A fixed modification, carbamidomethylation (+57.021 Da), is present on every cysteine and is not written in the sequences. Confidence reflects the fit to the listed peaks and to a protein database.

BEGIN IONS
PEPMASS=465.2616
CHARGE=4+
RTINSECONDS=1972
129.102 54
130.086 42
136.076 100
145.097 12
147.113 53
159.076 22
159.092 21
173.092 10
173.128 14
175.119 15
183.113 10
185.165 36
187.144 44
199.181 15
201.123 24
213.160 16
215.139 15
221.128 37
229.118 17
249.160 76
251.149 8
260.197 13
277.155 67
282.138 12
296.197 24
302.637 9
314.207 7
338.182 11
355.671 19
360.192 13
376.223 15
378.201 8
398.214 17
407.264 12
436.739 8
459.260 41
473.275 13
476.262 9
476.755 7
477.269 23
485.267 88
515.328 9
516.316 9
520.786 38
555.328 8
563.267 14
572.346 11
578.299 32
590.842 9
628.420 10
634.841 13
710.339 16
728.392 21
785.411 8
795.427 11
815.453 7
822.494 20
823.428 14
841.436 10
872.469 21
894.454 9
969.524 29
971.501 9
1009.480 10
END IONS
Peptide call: YLVTIIDAPGHRDFIK
ID confidence: confident, 99%
Chemical formula: C87H136N22O23
Mass error: +1.3 ppm
Share of listed intensity explained: 71%
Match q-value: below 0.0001
Residues whose order the peaks leave open: Y1-L2, H11-D13
Assignments: {"imm. Y": 136.08, "y8²⁺": 485.27, "a2": 249.16, "b2": 277.16, "y1-H2O": 129.10, "y1": 147.11, "TI-CO internal": 187.14, "y1-NH3": 130.09, "b4-H2O": 459.26, "y9²⁺": 520.79, "LV-CO internal": 185.17, "y10²⁺": 578.30, "y8": 969.52, "LVT-H2O internal": 296.20, "VT internal": 201.12, "b4": 477.27, "y7": 872.47, "ID internal": 229.12, "LV internal": 213.16, "PGHRDF internal": 710.34, "b3": 376.22, "TI internal": 215.14, "VT-CO internal": 173.13, "PGHRD internal": 563.27, "y2": 260.20, "y11²⁺": 634.84, "y3": 407.26, "b5-H2O": 572.35, "VT-H2O internal": 183.11, "y8-H2O²⁺": 476.26, "y7²⁺": 436.74, "y8-NH3²⁺": 476.76, "LVT internal": 314.21, "y6": 815.45}

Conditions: The specimen is from Echinococcus multilocularis. Recorded for this sample: material: metacestode vesicle tissue; method: nanoLC C18, Q Exactive, data-dependent label-free. The protease here was trypsin. Frag. method: HCD.